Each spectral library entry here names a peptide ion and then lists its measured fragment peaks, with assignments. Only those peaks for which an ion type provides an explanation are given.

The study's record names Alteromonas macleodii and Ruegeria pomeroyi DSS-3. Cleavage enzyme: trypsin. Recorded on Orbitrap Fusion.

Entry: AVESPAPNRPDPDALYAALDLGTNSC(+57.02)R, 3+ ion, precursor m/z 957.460
157.133;21 [AL-CO internal] | 171.113;43 [b2] | 175.119;33 [y1]
185.128;18 [AL internal] | 213.086;7 [PD internal] | 235.108;8 [YA internal]
256.128;7 [SPA internal] | 284.123;8 [PDA internal] | 300.155;28 [b3]
306.145;8 [YAA internal] | 371.190;6 [AALD internal] | 387.187;9 [b4]
536.221;22 [y4] | 580.283;10 [y11-H2O^2+] | 637.271;26 [y5]
694.291;100 [y6] | 700.335;7 [b14-H2O^2+] | 709.338;17 [b14^2+]
765.883;9 [b15^2+] | 766.373;7 [b8] | 807.377;73 [y7]
882.932;16 [b17^2+] | 918.451;9 [b18^2+] | 922.401;86 [y8]
1032.498;9 [b20^2+] | 1035.489;64 [y9] | 1106.530;55 [y10]
1177.561;47 [y11] | 1242.601;20 [y23^2+] | 1346.635;10 [b13]
1417.680;16 [b14] | 1530.760;23 [b15]
Conf.: 0.99

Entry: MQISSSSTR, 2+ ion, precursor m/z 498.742
158.092;3 [y1-NH3] | 175.072;1 [SS internal] | 175.119;18 [y1]
201.124;2 [IS internal] | 232.111;3 [a2] | 243.080;20 [b2-NH3]
259.139;3 [y2-NH3] | 260.106;60 [b2] | 346.173;2 [y3-NH3]
363.198;2 [y3] | 373.188;2 [b3] | 424.218;11 [y8-H2O^2+]
450.231;7 [y4] | 537.265;17 [y5] | 606.284;2 [y6-H2O]
607.269;2 [y6-NH3] | 624.295;74 [y6] | 737.379;100 [y7]
848.409;12 [y8-NH3] | 865.434;10 [y8]
Conf.: 0.99

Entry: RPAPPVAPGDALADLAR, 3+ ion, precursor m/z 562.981
155.081;12 [PG internal] | 157.133;86 [AL-CO internal] | 169.097;10 [PA internal]
175.119;44 [y1] | 185.128;35 [AL internal] | 187.071;14 [DA internal]
211.629;23 [b4^2+] | 226.118;21 [APG internal] | 246.156;11 [y2]
251.150;12 [b5-H2O^2+] | 260.155;17 [b5^2+] | 270.108;61 [PGD internal]
300.155;9 [DAL internal] | 325.197;27 [b3] | 341.145;35 [APGD internal]
359.239;61 [y3] | 422.252;12 [b4] | 454.229;9 [PGDAL internal]
474.267;27 [y4] | 499.766;47 [y10^2+] | 545.303;57 [y5]
590.377;30 [a6] | 618.372;50 [b6] | 658.387;39 [y6]
661.413;66 [a7] | 689.408;100 [b7] | 729.423;32 [y7]
844.452;21 [y8] | 901.471;51 [y9] | 958.506;12 [b10]
998.526;35 [y10]
Conf.: 0.99